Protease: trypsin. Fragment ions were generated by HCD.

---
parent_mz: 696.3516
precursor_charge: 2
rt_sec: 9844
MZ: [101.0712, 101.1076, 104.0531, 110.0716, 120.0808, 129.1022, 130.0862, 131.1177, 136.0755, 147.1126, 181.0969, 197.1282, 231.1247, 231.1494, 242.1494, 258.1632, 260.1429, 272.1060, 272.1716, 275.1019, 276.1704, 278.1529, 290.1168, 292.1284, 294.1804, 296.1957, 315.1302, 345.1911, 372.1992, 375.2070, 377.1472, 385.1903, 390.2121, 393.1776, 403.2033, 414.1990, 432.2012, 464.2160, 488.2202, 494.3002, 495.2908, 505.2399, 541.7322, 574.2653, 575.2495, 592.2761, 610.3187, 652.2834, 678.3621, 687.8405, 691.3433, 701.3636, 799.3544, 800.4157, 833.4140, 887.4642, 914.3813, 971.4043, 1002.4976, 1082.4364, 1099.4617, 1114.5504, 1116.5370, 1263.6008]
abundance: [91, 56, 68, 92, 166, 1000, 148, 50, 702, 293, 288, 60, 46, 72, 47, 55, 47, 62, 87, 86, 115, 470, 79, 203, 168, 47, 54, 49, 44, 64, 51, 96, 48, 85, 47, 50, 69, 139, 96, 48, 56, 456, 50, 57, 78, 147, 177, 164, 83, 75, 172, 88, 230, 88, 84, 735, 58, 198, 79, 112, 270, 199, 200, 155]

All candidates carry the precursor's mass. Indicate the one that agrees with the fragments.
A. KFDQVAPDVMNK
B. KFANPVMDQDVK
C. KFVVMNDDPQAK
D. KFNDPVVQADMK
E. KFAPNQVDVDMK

Final answer: D, KFNDPVVQADMK. Matched b and y ions per candidate: 5 for A, 4 for B, 4 for C, 15 for D and 7 for E.

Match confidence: 99%
Annotated peaks:
129.10	y1-H2O
887.46	y8
278.15	y2
505.24	b4
147.11	y1
1116.54	y10
1114.55	b10
610.32	int. PVVQAD
691.34	y6
120.08	F immonium
1263.60	y11
130.09	y1-NH3
592.28	y5
464.22	y4
276.17	b2
101.07	Q immonium
701.36	b6
393.18	y3
1002.50	y9
575.25	y5-NH3
687.84	precursor-NH3^2+
104.05	M immonium
197.13	int. PV
574.27	y5-H2O
101.11	a1
495.29	int. PVVQA
258.16	b2-H2O
315.13	int. QAD
377.15	int. FND
414.20	int. VQAD
390.21	b3
260.14	y2-H2O
296.20	int. PVV
372.20	b3-H2O